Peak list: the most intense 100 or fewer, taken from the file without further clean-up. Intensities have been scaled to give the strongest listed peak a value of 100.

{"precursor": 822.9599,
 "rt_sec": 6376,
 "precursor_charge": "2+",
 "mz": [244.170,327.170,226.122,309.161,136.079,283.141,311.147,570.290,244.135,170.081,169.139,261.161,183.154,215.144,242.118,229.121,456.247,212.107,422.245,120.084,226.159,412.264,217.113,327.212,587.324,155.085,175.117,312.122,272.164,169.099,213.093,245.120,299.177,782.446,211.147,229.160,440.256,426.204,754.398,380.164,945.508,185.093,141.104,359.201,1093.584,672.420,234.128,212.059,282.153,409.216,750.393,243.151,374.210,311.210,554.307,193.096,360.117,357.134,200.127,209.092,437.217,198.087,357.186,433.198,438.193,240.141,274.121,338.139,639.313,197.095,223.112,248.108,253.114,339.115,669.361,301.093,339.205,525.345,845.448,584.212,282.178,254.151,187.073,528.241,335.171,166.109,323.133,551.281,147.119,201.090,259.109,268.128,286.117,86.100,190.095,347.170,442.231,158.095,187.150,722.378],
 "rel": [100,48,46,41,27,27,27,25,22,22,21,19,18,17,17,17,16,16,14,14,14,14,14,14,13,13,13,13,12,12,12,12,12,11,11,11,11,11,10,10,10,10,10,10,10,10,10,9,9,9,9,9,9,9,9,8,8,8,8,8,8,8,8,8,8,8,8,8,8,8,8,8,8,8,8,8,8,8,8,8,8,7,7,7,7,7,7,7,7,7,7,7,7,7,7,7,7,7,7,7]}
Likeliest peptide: IPAGTIFYLVNPDPK (0.99)
PTMs: none
Molecular formula: C79H121N17O21
Bonds covered: 11 of 14
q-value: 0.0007
Assigned peaks: 244.170 is y2, 327.170 is PAGT internal, 226.122 is PAG internal, 136.079 is imm Y, 570.290 is y5, 183.154 is a2, 456.247 is y4, 422.245 is b5-H2O, 120.084 is imm F, 226.159 is y2-H2O, 412.264 is a5, 587.324 is PAGTIF internal, 272.164 is GTI internal, 782.446 is y7, 211.147 is b2, 440.256 is b5, 426.204 is VNPD internal, 945.508 is y8, 359.201 is y3, 311.210 is a4, 669.361 is y6, 339.205 is b4, 845.448 is b8-H2O, 282.178 is b3, 254.151 is GTI-H2O internal, 86.100 is a1

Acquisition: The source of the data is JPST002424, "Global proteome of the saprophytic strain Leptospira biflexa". The sample: organism: Leptospira biflexa; strain: serovar Patoc strain Patoc 1 (Paris); fraction: gel section 11. Proteins were digested with trypsin. The spectra were recorded on Q Exactive.